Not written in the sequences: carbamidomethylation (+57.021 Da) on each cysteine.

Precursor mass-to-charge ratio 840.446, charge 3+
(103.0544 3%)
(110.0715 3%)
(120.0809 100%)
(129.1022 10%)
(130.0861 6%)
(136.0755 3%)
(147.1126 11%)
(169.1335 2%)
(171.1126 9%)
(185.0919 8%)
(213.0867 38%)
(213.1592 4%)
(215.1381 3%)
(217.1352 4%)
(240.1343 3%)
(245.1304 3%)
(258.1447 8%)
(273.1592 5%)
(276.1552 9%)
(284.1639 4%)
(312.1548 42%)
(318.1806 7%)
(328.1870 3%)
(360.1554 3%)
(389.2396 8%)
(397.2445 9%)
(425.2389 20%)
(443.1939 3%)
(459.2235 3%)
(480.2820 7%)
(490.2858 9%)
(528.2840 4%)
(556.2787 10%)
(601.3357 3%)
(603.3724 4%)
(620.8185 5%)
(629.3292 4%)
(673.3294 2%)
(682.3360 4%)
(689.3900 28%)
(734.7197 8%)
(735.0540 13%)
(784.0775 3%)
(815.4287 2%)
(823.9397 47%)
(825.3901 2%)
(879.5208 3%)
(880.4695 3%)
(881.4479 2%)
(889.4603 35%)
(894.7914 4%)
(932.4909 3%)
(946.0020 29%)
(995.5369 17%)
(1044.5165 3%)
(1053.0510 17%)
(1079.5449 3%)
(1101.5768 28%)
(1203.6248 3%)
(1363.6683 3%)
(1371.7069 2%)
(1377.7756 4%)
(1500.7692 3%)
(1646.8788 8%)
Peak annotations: {"120.08": "imm F", "823.94": "y14++", "312.15": "internal PDV", "213.09": "internal PD", "889.46": "y15++", "946.00": "y16++", "689.39": "y11++", "1101.58": "y19++", "425.24": "internal PDVI", "1053.05": "y18++", "995.54": "y17++", "735.05": "y19+++ isotope", "147.11": "y1", "129.10": "y1-H2O", "556.28": "internal PDVIM", "276.16": "y2", "171.11": "b2", "490.29": "y4", "734.72": "y19+++", "1646.88": "y14", "258.14": "y2-H2O", "185.09": "internal PD-CO", "389.24": "y3", "318.18": "b3", "130.09": "y1-NH3", "217.14": "internal FP-CO", "603.37": "y5", "1377.78": "y11", "629.33": "b6", "213.16": "internal VI", "328.19": "internal DVI", "136.08": "imm Y", "601.34": "a6", "245.13": "internal FP", "360.16": "internal FPD", "215.14": "internal LT", "879.52": "y7", "1203.62": "y21++", "459.22": "internal FPDV", "815.43": "y14-NH3++"}
Assignment: LGFPDVIMPGDIRNDLYLTLEK - 99%
Mods: none; Formula: C115H183N27O34S; Backbone bonds with an ion: 15 of 21; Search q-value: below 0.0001; Residues the ladder does not order: P9-D11, I12-D15, L16-Y17

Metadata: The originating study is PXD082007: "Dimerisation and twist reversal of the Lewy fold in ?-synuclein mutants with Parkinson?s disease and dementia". Organism: Homo sapiens. Recorded for this sample: material: brain; extract: sarkosyl-insoluble fraction; clinical group: Parkinson's disease; method: label-free LC-MS/MS, Q Exactive Plus. Protease: trypsin. Method used for fragmentation: HCD.